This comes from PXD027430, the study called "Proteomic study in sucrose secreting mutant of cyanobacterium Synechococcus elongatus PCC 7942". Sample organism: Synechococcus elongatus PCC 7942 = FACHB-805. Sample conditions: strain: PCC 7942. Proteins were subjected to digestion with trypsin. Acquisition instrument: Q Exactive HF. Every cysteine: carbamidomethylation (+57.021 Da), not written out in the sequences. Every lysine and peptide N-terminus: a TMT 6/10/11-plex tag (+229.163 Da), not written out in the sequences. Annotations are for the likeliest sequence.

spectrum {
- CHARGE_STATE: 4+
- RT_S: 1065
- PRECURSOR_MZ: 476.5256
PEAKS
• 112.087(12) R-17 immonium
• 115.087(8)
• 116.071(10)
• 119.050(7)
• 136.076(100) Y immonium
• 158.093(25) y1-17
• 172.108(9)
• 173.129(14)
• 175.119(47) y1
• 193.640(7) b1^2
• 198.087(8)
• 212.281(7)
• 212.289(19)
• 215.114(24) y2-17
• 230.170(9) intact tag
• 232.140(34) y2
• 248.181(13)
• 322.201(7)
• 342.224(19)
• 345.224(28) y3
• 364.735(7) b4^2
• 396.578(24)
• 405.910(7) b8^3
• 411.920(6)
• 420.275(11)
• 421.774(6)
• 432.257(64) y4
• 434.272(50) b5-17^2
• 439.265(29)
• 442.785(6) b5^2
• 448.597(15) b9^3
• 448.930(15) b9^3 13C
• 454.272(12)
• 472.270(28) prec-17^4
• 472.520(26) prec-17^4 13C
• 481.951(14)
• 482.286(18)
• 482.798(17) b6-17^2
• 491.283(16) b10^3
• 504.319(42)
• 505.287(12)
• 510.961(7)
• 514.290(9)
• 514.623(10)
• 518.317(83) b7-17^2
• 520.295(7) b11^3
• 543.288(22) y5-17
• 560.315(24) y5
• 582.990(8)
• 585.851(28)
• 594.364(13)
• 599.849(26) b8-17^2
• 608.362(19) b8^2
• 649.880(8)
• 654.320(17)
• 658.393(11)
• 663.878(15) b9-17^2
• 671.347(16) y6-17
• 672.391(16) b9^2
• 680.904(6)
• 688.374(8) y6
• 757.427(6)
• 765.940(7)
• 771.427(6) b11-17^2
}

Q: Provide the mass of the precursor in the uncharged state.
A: (m/z − 1.00728) × 4 = 1902.073 Da.

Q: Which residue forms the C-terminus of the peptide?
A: R, that is, arginine.

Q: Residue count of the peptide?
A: It contains 14 residues.

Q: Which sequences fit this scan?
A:
1) RLTQRPAYQQSIGR, probability 99%

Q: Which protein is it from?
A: Glutathione S-transferase (Synpcc7942_1256, Q31NT3), residues 170 to 183.

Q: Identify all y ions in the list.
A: y1, y2, y3, y4, y5 and y6.

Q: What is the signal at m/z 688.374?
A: Ion: y6. m/z: 688.374. Corresponds to the last 6 residues (QQSIGR), charge 1+.